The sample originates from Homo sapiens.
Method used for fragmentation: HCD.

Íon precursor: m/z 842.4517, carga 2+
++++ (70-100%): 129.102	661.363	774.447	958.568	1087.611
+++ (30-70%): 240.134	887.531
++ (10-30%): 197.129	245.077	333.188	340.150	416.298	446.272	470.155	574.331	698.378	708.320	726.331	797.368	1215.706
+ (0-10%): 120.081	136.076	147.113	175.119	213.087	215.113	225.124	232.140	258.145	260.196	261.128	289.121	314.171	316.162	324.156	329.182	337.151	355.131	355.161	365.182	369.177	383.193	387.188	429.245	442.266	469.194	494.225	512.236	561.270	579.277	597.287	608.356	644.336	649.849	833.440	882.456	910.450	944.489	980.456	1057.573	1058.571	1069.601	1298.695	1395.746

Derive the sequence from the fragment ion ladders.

Precursor: m/z 842.4517; charge: 2+; neutral mass: 1682.889 Da.

y series | from C-terminus | start H2O + H+ (19.018):
y2 232.140: +213.122 = a gap, perhaps G + R, or N + V
y3 333.188: +101.048 = T
y4 446.272: +113.084 = L/I
y5 574.331: +128.059 = Q
y6 661.363: +87.032 = S
y7 774.447: +113.084 = L/I
y8 887.531: +113.084 = L/I
y9 958.568: +71.037 = A
y10 1087.611: +129.043 = E
y11 1215.706: +128.095 = K
Last y ion to whole peptide (MH+): 468.19 = a gap that this step does not resolve

In the b series, reading runs from the N-terminus and begins at a proton (1.007):
b? 225.124: +224.117 = a gap that this step does not resolve
b? 340.150: +115.026 = D
b? 469.194: +129.044 = E
b? 597.287: +128.093 = K
b? 726.331: +129.044 = E
b? 797.368: +71.037 = A
b? 910.450: +113.082 = L/I

Putting the steps together: [gap 224.117]DEKEALLSQLT[gap 213.122]. This is not a full sequence. I and L are not distinguished.

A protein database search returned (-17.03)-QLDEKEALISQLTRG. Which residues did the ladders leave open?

(-17.03)-QL weighs 224.116, for the gap of 224.117.
RG weighs 213.123, for the gap of 213.122.
The whole peptide comes to 1682.884 Da, against 1682.889 measured.

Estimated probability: 99%
Matched peaks: y9+ (958.568), y10+ (1087.611), y6+ (661.363), y7+ (774.447), y8+ (887.531), int(EK-H2O) (240.134), b6+ (726.331), b3+ (340.150), int(DE) (245.077), b6-H2O+ (708.320), b7+ (797.368), y3+ (333.188), y5+ (574.331), y11+ (1215.706), y4+ (446.272), a2+ (197.129), y11++ (608.356), y10-H2O+ (1069.601), b2+ (225.124), int(KEAL) (442.266), y3-NH3+ (316.162), b4+ (469.194), b8+ (910.450), int(KEA) (329.182), int(EK) (258.145), y2+ (232.140), b5-H2O+ (579.277), y6-NH3+ (644.336), p-H2O++ (833.440), a8+ (882.456), b5+ (597.287), int(EAL) (314.171), y2-NH3+ (215.113), int(EKE) (387.188), int(EKE-H2O) (369.177), y4-NH3+ (429.245)